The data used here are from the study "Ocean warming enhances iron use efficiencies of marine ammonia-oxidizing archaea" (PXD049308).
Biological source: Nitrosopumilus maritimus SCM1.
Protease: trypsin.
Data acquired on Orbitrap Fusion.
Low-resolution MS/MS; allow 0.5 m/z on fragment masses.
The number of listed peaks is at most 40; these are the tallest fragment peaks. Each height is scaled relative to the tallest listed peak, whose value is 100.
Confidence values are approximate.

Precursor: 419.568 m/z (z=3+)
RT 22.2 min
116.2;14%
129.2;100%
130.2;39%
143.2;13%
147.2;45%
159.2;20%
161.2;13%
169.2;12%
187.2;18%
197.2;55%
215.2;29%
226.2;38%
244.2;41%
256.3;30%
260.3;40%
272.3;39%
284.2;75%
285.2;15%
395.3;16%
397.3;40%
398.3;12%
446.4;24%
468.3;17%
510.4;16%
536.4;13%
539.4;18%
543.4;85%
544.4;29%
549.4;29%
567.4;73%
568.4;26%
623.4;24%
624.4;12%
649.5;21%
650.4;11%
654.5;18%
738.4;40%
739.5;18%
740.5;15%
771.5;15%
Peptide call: EIDKVEPWIK
Chance of being right: 99%
Lower-ranked matches: none close
Mods: none
Bond coverage: 5 of 9
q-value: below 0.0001
Assigned peaks: 147.2 = y1 | 260.3 = y2 | 446.4 = y3 | 543.4 = y4 | 272.3 = y4++ | 771.5 = y6 | 129.2 = y1-H2O | 468.3 = b4-H2O | 284.2 = b5-H2O++ | 397.3 = b7-H2O++ | 215.2 = a2 | 159.2 = immonium W | 544.4 = y4 13C